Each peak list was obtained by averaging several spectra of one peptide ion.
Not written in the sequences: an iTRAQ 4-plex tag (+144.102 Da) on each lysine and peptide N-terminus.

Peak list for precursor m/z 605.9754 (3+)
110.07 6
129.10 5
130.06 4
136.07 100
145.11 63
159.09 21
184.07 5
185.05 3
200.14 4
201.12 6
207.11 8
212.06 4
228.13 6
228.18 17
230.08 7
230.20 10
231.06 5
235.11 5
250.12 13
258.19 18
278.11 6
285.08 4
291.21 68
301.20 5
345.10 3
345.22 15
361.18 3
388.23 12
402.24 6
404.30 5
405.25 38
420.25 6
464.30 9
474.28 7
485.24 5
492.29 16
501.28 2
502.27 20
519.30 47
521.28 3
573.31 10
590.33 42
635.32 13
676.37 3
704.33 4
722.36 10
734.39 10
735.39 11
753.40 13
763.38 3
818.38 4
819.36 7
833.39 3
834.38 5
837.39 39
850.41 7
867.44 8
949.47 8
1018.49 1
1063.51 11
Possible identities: {"ISFNDDINYANNK": "confident, 99%"}
PTMs: only the fixed ones; Theoretical neutral mass: 1814.9043 Da; Matched intensity: 74%; Backbone bonds with an ion: 9 of 12
Assignments:
ion	m/z
imm Y	136.07
cleaved tag	145.11
int(IN-CO)	200.14
int(SF-CO)	207.11
int(IN)	228.13
int(ND)	230.08
a1	230.20
int(DD)	231.06
int(SF)	235.11
int(NY-CO)	250.12
b1	258.19
int(NY)	278.11
y1	291.21
int(NDD)	345.10
b2	345.22
y2-NH3	388.23
y2	405.25
a3	464.30
b3-H2O	474.28
b3	492.29
y3-H2O	501.28
y3-NH3	502.27
y3	519.30
y4-NH3	573.31
y4	590.33
b5-NH3	704.33
y5	753.40
b6-H2O	818.38
b6-NH3	819.36
y6-NH3	850.41
y6	867.44
b7	949.47
b8	1063.51

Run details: Material from Plasmodium falciparum was analysed. Method used for fragmentation: HCD.